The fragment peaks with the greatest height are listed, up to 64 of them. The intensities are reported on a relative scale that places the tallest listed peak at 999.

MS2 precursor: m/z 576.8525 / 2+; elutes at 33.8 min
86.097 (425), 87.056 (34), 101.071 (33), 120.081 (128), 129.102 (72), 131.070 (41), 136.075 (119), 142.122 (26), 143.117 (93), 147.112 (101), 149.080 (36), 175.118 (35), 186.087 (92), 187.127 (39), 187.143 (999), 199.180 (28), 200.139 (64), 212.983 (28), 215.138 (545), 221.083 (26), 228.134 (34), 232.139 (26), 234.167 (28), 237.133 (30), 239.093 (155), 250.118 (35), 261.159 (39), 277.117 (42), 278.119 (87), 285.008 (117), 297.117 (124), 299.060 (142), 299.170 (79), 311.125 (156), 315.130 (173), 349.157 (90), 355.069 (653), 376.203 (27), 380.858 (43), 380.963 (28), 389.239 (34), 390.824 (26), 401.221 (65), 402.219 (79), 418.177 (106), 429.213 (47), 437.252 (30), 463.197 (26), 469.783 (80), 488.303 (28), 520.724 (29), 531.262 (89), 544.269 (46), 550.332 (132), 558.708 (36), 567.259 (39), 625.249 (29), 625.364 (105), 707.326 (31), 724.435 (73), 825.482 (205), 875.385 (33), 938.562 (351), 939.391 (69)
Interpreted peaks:
* 86.10 = immonium L/I
* 129.10 = y1-H2O
* 147.11 = y1
* 187.14 = a2
* 215.14 = b2
* 237.13 = internal VH
* 389.24 = y3
* 437.25 = internal TVHV
* 469.78 = y8 2+
* 488.30 = y4
* 625.36 = y5
* 724.44 = y6
* 825.48 = y7
* 938.56 = y8
First choice: TIITVHVIEK 99%
Mods: none
Calculated monoisotopic mass: 1151.6914 Da
Backbone bonds with an ion: 7 of 9
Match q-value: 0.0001
Residues whose order the peaks leave open: T1-I2, I8-E9

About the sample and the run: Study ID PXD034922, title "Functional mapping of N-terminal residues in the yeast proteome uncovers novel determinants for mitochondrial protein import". The sample material stems from Saccharomyces cerevisiae. Sample conditions: strain: BY4741; material: cells; genotype: NAT3-protein A tagged; treatment: bait Nat3p (NatB); extract: IgG affinity purification of translating ribosomes (sel-TRAP). Proteins were cut into peptides with trypsin. Instrument: Q Exactive (fragmentation by HCD).